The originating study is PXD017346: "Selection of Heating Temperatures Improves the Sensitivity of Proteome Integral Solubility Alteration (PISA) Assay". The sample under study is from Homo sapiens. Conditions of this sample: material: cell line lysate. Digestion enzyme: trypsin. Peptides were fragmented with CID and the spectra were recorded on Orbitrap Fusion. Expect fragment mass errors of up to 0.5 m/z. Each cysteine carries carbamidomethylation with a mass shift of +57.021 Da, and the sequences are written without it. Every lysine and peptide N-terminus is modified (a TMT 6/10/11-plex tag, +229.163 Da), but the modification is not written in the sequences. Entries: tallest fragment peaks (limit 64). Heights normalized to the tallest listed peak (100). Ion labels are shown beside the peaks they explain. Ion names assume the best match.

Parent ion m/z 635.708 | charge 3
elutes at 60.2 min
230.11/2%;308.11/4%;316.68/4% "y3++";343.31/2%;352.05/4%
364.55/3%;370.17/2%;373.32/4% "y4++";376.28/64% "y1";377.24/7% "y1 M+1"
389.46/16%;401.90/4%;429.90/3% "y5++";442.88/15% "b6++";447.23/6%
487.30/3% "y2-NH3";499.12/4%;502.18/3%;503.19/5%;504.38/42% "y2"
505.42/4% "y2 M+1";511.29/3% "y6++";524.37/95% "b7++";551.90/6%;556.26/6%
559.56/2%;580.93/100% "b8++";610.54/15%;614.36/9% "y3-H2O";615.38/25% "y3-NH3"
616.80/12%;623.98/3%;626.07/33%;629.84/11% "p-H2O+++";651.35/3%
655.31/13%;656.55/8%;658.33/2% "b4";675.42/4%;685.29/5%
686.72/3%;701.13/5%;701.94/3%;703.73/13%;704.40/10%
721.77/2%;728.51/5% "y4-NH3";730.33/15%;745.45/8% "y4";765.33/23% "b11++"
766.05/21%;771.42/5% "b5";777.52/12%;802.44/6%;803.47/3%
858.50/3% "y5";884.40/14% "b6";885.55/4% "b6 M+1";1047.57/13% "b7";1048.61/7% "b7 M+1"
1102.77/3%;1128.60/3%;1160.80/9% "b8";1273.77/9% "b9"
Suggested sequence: DPDTLLYLLQQK (confidence 0.99)
Modified residues: only the fixed ones
Chemical formula: C82[13C]8H147N17[15N]2O25
Theoretical neutral mass: 1904.1025 Da
Backbone bonds with an ion: 8 of 11
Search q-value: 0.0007
Protein's organism: Homo sapiens
Precursor neutral mass: 1904.102 Da
Residues the ladder does not order: D1-T4